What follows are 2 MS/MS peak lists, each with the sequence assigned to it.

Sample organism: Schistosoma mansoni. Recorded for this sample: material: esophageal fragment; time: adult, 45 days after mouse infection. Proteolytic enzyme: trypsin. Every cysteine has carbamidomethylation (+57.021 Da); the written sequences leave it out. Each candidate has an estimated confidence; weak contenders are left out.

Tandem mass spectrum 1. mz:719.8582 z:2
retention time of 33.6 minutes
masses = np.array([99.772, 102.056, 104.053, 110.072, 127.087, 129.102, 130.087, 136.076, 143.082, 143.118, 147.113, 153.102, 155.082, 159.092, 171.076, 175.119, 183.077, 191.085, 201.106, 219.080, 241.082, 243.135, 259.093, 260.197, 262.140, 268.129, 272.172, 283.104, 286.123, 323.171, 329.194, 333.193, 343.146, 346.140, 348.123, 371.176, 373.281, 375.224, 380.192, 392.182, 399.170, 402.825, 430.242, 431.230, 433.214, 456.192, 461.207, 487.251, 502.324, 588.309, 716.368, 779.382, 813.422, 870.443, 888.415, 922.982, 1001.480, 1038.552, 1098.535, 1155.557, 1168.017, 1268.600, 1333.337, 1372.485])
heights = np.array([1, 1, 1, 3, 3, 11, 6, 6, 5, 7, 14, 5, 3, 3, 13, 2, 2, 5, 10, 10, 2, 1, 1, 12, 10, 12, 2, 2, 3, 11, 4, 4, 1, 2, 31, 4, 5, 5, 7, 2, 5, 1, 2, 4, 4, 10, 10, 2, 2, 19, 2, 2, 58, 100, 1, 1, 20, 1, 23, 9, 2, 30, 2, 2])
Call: GIP[+15.9949]GPMGPQGTTGPR
Conf.: 99%
Chemical formula: C60H99N19O20S | Taxon: Schistosoma mansoni | Order not shown by the fragments: G1-I2, G10-T11
Ion assignments:
104.053 → M immonium
127.087 → int GP-CO
143.082 → int P[+15.9949]G-CO
143.118 → a(2)
153.102 → b(2)-H2O
155.082 → int GP
171.076 → int P[+15.9949]G
175.119 → y(1)
268.129 → int P[+15.9949]GP
272.172 → y(2)
286.123 → int GPM
323.171 → b(4)-H2O
329.194 → y(3)
343.146 → int GPMG
399.170 → int P[+15.9949]GPM
430.242 → y(4)
456.192 → int P[+15.9949]GPMG
588.309 → y(6)
716.368 → y(7)
813.422 → y(8)
870.443 → y(9)
1001.480 → y(10)
1098.535 → y(11)
1155.557 → y(12)
1268.600 → y(13)

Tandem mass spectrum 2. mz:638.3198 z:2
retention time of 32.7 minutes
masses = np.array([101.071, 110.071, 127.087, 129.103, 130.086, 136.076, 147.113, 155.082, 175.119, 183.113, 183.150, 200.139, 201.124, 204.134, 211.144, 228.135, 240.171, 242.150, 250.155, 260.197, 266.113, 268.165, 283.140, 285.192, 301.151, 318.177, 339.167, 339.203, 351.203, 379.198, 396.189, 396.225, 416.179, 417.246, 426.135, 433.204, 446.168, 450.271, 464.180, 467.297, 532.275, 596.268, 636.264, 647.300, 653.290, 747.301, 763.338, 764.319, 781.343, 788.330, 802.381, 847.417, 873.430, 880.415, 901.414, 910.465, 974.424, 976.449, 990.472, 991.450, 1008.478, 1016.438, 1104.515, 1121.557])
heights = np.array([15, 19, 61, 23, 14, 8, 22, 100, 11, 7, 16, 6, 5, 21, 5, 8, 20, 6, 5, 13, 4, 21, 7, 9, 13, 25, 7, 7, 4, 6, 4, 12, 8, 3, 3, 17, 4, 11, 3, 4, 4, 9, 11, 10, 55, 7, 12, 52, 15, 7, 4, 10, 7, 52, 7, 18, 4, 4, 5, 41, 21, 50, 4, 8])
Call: GPIQVQGYDNGK
Conf.: 99%
Chemical formula: C55H86N16O19 | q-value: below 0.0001 | Taxon: Schistosoma mansoni | Order not shown by the fragments: G1-P2
Ion assignments:
101.071 → Q immonium
127.087 → a(2)
129.103 → y(1)-H2O
130.086 → y(1)-NH3
136.076 → Y immonium
147.113 → y(1)
155.082 → b(2)
183.150 → int PI-CO
200.139 → int QV-CO
204.134 → y(2)
211.144 → int PI
228.135 → int QV
240.171 → a(3)
242.150 → int IQ
250.155 → b(3)-H2O
268.165 → b(3)
301.151 → y(3)-NH3
318.177 → y(3)
339.203 → int PIQ
379.198 → b(4)-NH3
396.225 → b(4)
416.179 → y(4)-NH3
433.204 → y(4)
464.180 → int QGYD
596.268 → y(5)
636.264 → y(6)-NH3
653.290 → y(6)
763.338 → y(7)-H2O
764.319 → y(7)-NH3
781.343 → y(7)
880.415 → y(8)
990.472 → y(9)-H2O
991.450 → y(9)-NH3
1008.478 → y(9)
1121.557 → y(10)
Another precursor seems to contribute: ATQETVDDLER, 2+, precursor 638.80. Ions: y(1) 175.119, y(3) 417.246, y(4) 532.275, y(5) 647.300, y(7) 847.417, y(9) 1104.515